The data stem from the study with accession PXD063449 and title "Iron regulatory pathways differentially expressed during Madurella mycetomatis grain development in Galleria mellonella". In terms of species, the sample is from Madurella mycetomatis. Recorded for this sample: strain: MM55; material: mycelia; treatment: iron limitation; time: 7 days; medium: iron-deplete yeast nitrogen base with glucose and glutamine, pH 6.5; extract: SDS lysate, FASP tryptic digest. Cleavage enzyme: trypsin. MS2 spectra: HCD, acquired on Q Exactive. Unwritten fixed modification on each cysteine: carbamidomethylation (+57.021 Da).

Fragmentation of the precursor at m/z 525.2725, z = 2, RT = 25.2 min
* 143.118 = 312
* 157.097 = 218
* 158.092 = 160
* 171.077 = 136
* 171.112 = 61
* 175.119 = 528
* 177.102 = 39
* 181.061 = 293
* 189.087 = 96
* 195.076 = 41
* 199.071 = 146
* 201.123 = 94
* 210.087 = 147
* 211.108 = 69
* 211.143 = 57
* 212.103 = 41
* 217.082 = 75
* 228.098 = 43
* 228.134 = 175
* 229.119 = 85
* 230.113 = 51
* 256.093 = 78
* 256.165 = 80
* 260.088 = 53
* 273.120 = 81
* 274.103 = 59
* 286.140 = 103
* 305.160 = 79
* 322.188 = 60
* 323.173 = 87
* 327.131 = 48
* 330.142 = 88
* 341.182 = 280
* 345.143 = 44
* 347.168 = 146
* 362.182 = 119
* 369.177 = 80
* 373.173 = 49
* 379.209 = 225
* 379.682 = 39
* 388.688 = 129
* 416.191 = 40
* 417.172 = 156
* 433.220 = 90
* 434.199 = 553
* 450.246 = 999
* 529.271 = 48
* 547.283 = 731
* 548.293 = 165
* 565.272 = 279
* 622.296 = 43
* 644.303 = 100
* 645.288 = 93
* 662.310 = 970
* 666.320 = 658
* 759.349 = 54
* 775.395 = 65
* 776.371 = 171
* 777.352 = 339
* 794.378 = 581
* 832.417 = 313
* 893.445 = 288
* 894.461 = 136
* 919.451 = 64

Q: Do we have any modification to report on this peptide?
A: Nope.

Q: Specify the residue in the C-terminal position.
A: Arginine [R].

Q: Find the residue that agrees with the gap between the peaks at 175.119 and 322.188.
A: The match is phenylalanine (F): gap 147.069, residue mass 147.068.

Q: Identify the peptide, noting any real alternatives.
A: GVVQTDAGFR (99%)

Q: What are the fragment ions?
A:
b2: 157.097
y1-17: 158.092
y1: 175.119
int(QT-18): 212.103
int(VQ): 228.134
int(QT): 230.113
b3: 256.165
y2-17: 305.160
y2: 322.188
int(QTD-18): 327.131
int(QTD): 345.143
y3-17: 362.182
y3: 379.209
y7-18^2: 388.688
y4-17: 433.220
y4: 450.246
y5: 565.272
y6: 666.320
y7-18: 776.371
y7-17: 777.352
y7: 794.378
y8: 893.445
Likely co-fragmented peptide: ESGIDLSGDR, 2+, precursor 524.75. Ions: b2 217.082, b3 274.103, y3 347.168, y4 434.199, y5 547.283, y6 662.310, b8 759.349, y7 775.395, y8 832.417, y9 919.451